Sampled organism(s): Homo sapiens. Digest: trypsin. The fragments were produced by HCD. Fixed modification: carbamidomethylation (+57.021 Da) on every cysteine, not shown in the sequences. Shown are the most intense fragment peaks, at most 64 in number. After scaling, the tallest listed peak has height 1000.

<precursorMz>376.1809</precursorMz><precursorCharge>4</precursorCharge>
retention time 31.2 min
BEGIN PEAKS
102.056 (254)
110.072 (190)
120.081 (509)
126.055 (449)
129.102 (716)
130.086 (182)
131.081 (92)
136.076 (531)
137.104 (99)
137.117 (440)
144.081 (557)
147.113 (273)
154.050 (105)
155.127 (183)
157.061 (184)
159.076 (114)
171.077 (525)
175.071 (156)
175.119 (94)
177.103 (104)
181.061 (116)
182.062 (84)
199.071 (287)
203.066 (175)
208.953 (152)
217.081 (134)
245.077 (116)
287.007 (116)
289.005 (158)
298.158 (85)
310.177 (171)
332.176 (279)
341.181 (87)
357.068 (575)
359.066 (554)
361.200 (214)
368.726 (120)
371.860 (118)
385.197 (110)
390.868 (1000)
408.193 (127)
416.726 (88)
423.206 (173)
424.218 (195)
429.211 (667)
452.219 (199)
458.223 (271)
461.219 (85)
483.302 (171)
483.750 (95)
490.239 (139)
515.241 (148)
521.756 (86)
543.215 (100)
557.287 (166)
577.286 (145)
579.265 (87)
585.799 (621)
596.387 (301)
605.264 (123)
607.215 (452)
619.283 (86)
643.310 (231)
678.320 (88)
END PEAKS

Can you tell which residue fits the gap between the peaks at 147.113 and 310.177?
gap=163.064; residue=tyrosine (Y); residue mass=163.063

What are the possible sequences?
ESDGFREEKNYK 99%

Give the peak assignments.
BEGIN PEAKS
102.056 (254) [a1]
110.072 (190) [unknown]
120.081 (509) [Imm-F]
126.055 (449) [unknown]
129.102 (716) [y1-H2O]
130.086 (182) [y1-NH3]
131.081 (92) [unknown]
136.076 (531) [Imm-Y]
137.104 (99) [unknown]
137.117 (440) [unknown]
144.081 (557) [unknown]
147.113 (273) [y1]
154.050 (105) [unknown]
155.127 (183) [unknown]
157.061 (184) [unknown]
159.076 (114) [unknown]
171.077 (525) [unknown]
175.071 (156) [int. SD-CO]
175.119 (94) [unknown]
177.103 (104) [unknown]
181.061 (116) [unknown]
182.062 (84) [unknown]
199.071 (287) [b2-H2O]
203.066 (175) [int. SD]
208.953 (152) [unknown]
217.081 (134) [b2]
245.077 (116) [unknown]
287.007 (116) [unknown]
289.005 (158) [unknown]
298.158 (85) [unknown]
310.177 (171) [y2]
332.176 (279) [y5-H2O++]
341.181 (87) [y5++]
357.068 (575) [unknown]
359.066 (554) [unknown]
361.200 (214) [int. GFR]
368.726 (120) [unknown]
371.860 (118) [y8+++]
385.197 (110) [unknown]
390.868 (1000) [y9+++]
408.193 (127) [unknown]
416.726 (88) [unknown]
423.206 (173) [unknown]
424.218 (195) [y3]
429.211 (667) [y10+++]
452.219 (199) [unknown]
458.223 (271) [y11+++]
461.219 (85) [unknown]
483.302 (171) [unknown]
483.750 (95) [y7++]
490.239 (139) [int. GFRE]
515.241 (148) [unknown]
521.756 (86) [unknown]
543.215 (100) [unknown]
557.287 (166) [y8++]
577.286 (145) [y9-NH3++]
579.265 (87) [unknown]
585.799 (621) [y9++]
596.387 (301) [unknown]
605.264 (123) [unknown]
607.215 (452) [unknown]
619.283 (86) [unknown]
643.310 (231) [y10++]
678.320 (88) [y11-NH3++]
END PEAKS